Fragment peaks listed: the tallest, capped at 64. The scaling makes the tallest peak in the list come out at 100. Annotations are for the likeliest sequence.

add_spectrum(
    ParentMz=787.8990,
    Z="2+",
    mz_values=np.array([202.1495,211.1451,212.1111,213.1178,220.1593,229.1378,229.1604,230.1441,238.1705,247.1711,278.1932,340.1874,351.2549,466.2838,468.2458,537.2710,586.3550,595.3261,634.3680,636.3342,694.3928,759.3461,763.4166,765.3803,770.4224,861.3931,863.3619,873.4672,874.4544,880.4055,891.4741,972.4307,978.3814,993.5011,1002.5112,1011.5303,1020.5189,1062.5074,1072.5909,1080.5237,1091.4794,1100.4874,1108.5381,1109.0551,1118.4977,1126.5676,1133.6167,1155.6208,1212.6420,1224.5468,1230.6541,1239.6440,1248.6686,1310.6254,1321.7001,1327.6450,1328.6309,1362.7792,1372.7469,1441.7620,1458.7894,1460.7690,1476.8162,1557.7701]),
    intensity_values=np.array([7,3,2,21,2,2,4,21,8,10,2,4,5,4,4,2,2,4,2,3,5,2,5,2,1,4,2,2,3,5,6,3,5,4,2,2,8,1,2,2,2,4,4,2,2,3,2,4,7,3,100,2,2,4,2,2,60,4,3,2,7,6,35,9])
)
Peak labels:
mz,ion
238.1705,y2 +SK(+4.03)
351.2549,y3 +L
466.2838,y4 +D
595.3261,y5 +E
694.3928,y6 +V
861.3931,y7 +S(+79.97)
1118.4977,y9 +EQ
1328.6309,y11 +PL
247.1711,b2 +NK(+4.03)
586.3550,b5 +PLE
1224.5468,b10
220.1593,y2-H2O
763.4166,y7-H3PO4
891.4741,y8-H3PO4
972.4307,y8-NH3
1020.5189,y9-H3PO4
1100.4874,y9-H2O
1230.6541,y11-H3PO4
1310.6254,y11-H2O
1362.7792,y12-H3PO4
229.1604,b2-H2O
230.1441,b2-NH3
1126.5676,b10-H3PO4
1239.6440,b11-H3PO4
211.1451,internal PL
340.1874,internal PLE
468.2458,internal PLEQ
Interpretation: NK(+4.03)PLEQS(+79.97)VEDLSK(+4.03) 0.99
Elemental formula: C63H100[2H]8N17O27P
Calculated mass: 1573.7840 Da
Mass error: -0.4 ppm
Bond coverage: 9 of 12
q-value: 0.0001
Protein match: Formin-like protein 1 (FMNL1, O95466)
Organism: Homo sapiens
Order not shown by the fragments: N1-K2, P3-L4, S12-K13

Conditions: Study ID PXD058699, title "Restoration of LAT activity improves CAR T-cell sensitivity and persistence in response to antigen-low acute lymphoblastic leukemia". The sample was taken from Homo sapiens. The proteins were cleaved with trypsin. Mass spectrometer: Q Exactive HF-X. The software merged each recognised isotope cluster into one peak at charge 1.